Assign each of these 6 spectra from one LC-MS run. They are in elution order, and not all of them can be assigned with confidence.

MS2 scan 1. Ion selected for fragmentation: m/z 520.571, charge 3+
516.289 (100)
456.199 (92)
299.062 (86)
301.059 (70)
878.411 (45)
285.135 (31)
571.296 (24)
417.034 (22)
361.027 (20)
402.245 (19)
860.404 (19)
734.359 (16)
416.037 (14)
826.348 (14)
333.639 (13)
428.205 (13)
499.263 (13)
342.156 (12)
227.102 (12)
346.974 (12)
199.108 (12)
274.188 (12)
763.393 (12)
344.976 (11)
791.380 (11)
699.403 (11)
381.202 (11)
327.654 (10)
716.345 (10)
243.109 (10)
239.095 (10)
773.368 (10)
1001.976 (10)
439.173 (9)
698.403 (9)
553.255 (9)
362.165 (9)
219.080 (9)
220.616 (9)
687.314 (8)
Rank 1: FHGNPESGW[+31.9898]NQVR
Chance of being right: 0.90
Monoisotopic mass: 1558.6913 Da; Neutral mass: 1558.691 Da
Annotation:
| m/z | ion |
|---|---|
| 199.108 | internal PE-CO |
| 227.102 | internal PE |
| 243.109 | internal NQ |
| 274.188 | y2 |
| 285.135 | b2 |
| 342.156 | b3 |
| 402.245 | y3 |
| 428.205 | a4 |
| 439.173 | b4-NH3 |
| 456.199 | b4 |
| 499.263 | y4-NH3 |
| 516.289 | y4 |
| 553.255 | b5 |
| 734.359 | y5 |
| 791.380 | y6 |
| 826.348 | b8 |
| 860.404 | y7-H2O |
| 878.411 | y7 |

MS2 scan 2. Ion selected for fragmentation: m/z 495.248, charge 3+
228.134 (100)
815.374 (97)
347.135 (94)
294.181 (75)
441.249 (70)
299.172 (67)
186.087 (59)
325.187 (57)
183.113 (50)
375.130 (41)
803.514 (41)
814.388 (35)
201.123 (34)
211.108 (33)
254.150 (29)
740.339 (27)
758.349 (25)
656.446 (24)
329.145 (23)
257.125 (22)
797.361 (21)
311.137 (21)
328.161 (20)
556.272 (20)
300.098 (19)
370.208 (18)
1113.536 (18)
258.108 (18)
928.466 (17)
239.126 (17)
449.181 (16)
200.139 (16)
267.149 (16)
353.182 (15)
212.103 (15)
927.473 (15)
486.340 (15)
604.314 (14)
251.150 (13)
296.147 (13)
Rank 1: LNAAADLGN[-17.0265]GYFFK
Chance of being right: 0.75
Neutral mass: 1482.722 Da
Annotation:
| m/z | ion |
|---|---|
| 186.087 | internal NA |
| 200.139 | a2 |
| 211.108 | b2-NH3 |
| 228.134 | b2 |
| 257.125 | internal NAA |
| 258.108 | internal AAD |
| 294.181 | y2 |
| 299.172 | b3 |
| 311.137 | internal YF |
| 328.161 | internal NAAA |
| 329.145 | internal AAAD |
| 353.182 | b4-NH3 |
| 370.208 | b4 |
| 375.130 | internal GN[-17.0265]GY |
| 441.249 | b5 |
| 556.272 | b6 |
| 604.314 | y4 |
| 758.349 | y6 |
| 815.374 | y7 |
| 928.466 | y8 |

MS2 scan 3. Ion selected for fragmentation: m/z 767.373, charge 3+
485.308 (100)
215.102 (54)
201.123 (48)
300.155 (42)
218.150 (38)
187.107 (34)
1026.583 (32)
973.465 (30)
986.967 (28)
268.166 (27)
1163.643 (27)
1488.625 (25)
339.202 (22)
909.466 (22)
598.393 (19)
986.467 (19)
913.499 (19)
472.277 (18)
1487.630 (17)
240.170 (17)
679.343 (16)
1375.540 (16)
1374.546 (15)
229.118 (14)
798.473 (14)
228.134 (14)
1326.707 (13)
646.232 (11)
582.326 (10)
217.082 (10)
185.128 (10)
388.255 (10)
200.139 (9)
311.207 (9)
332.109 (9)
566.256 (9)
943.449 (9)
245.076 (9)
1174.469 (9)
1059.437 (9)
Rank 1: VDISEDENAYHLDAELPGIAK as its M+1 isotope
Chance of being right: 0.55
Other contenders: VDISEDEN[+0.9840]AYHLDAELPGIAK, probability 0.30
The 1 Da shift has two readings: isotope or deamidation.
Neutral mass: 2299.097 Da (M+1 peak)
Annotation (top candidate):
| m/z | ion |
|---|---|
| 185.128 | internal IA |
| 187.107 | a2 |
| 200.139 | y2-H2O |
| 201.123 | y2-NH3 |
| 215.102 | b2 |
| 217.082 | internal SE |
| 218.150 | y2 |
| 229.118 | internal DI |
| 245.076 | internal ED |
| 268.166 | internal LPG |
| 300.155 | internal LDA |
| 332.109 | internal SED |
| 339.202 | internal PGIA |
| 388.255 | y4 |
| 485.308 | y5 |
| 582.326 | y11 2+ |
| 598.393 | y6 |
| 798.473 | y8 |
| 913.499 | y9 |
| 986.467 | y18 2+ |
| 986.967 | y18 2+ iso1 |
| 1026.583 | y10 |
| 1163.643 | y11 |
| 1326.707 | y12 |

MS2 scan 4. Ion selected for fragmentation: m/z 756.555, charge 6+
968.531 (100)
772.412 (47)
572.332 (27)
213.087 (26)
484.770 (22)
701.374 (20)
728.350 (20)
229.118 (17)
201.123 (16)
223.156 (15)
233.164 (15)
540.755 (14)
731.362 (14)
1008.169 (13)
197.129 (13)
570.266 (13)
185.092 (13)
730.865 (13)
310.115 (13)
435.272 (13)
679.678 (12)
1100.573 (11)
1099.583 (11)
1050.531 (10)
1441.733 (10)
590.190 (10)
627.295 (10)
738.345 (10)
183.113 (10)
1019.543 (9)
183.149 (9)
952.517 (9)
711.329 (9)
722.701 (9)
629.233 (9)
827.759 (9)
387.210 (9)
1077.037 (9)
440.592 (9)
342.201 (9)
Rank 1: AVETPDDKTLVLHFNKPM[+15.9949]AENIVLDHFNDLMPVAEHLFR as its M+2 isotope
Chance of being right: 0.55
Neutral mass: 4533.286 Da (M+2 peak)
Annotation:
| m/z | ion |
|---|---|
| 185.092 | internal PD-CO |
| 197.129 | internal PV |
| 201.123 | internal VE-CO |
| 213.087 | internal PD |
| 229.118 | internal VE |
| 435.272 | y3 |
| 484.770 | y8 2+ |
| 572.332 | y4 |
| 701.374 | y5 |
| 772.412 | y6 |
| 968.531 | y8 |
| 1099.583 | y9 |
| 1441.733 | y12 |

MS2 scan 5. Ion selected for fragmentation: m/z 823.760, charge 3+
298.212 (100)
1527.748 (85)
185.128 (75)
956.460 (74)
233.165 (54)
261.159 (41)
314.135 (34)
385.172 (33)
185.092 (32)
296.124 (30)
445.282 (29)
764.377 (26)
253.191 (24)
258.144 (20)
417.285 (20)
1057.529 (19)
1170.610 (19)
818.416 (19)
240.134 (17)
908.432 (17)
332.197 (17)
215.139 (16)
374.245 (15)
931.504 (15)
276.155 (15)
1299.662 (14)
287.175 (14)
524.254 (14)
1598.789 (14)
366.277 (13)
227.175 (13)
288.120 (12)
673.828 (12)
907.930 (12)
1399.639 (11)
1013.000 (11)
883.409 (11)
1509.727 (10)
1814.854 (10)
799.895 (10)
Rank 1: ALLFIPSEAPMELLYNQGALEK and a sodium ion in place of a proton (+21.982 Da), position not fixed by the fragments
Chance of being right: 0.40
Neutral mass: 2468.258 Da
Annotation:
| m/z | ion |
|---|---|
| 185.092 | internal PS |
| 185.128 | b2 |
| 227.175 | internal LL |
| 233.165 | internal LF-CO |
| 258.144 | y2-H2O |
| 261.159 | internal LF |
| 276.155 | y2 |
| 288.120 | internal SEA |
| 296.124 | internal PSE-H2O |
| 298.212 | b3 |
| 314.135 | internal PSE |
| 374.245 | internal LLF |
| 385.172 | internal PSEA |
| 417.285 | a4 |
| 445.282 | b4 |
| 764.377 | y13 2+ |
| 799.895 | y14 2+ |
| 907.930 | y16 2+ |
| 908.432 | y16 2+ iso1 |
| 956.460 | y17 2+ |
| 1013.000 | y18 2+ |
| 1299.662 | y11 |
| 1509.727 | y13-H2O |
| 1527.748 | y13 |
| 1598.789 | y14 |
| 1814.854 | y16 |

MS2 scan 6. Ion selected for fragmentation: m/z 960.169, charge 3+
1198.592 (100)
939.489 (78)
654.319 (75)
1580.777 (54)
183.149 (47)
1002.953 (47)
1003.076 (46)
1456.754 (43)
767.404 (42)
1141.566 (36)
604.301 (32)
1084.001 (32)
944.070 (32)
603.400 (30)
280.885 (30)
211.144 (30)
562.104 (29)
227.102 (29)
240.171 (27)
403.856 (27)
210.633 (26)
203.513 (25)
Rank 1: ASGMTVAPLVSGLIN[+0.9840]GPLGAMTALSTGFSR as its M+1 isotope
Chance of being right: 0.60
Neutral mass: 2877.485 Da (M+1 peak)
Annotation:
| m/z | ion |
|---|---|
| 183.149 | internal PL-CO |
| 211.144 | internal PL |
| 654.319 | y6 |
| 767.404 | y7 |
| 939.489 | y9 |
| 1141.566 | y11 |
| 1198.592 | y12 |
| 1580.777 | y16 |

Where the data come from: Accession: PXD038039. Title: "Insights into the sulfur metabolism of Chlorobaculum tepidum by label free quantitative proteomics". Biological source: Chlorobaculum tepidum TLS. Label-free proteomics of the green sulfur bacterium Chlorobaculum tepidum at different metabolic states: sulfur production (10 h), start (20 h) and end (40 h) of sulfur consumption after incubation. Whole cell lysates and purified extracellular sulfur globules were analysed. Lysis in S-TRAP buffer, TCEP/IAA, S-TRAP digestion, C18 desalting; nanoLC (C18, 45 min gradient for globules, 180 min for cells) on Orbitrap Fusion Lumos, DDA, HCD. Proteins were cut into peptides with trypsin. How were the ions fragmented? By HCD.